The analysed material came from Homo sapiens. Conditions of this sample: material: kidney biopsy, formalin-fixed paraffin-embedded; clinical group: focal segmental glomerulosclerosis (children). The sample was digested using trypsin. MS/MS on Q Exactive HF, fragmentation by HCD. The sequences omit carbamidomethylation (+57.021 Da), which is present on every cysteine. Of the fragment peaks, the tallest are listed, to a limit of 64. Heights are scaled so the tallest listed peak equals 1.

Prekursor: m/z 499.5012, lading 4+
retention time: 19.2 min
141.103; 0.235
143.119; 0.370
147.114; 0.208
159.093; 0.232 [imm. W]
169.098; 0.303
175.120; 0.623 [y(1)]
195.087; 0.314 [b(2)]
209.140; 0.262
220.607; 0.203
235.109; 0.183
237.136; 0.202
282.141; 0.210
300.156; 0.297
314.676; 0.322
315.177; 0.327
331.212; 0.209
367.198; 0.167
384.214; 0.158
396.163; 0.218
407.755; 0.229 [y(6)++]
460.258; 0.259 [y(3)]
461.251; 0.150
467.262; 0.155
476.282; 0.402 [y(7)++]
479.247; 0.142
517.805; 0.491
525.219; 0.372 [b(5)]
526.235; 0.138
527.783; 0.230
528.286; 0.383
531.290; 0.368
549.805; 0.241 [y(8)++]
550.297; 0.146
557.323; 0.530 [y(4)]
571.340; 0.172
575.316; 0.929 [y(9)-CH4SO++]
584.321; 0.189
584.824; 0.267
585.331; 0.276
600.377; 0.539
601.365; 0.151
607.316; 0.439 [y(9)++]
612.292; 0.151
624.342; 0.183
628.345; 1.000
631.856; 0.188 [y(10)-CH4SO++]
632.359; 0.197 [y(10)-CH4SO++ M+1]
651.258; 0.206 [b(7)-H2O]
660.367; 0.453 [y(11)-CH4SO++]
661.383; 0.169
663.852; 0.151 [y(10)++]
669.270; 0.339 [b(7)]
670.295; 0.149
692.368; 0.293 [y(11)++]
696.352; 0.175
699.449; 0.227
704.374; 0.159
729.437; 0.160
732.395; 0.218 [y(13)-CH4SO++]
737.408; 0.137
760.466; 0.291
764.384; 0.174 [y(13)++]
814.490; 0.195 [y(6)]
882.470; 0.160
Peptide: HGSWGSGLDM[Oxidation]HTK[Dimethyl]PWVR
Reliability: good, 90%
Mods: oxidation on M10 and dimethylation on K13
Monoisotopic mass: 1993.9581 Da
Error: +8.8 ppm
Bonds covered: 12 of 16
Species: Homo sapiens
Observed mass: 1993.976 Da
Order not fixed by the main ion series: H1-G2, S3-W4, T12-K13, W15-V16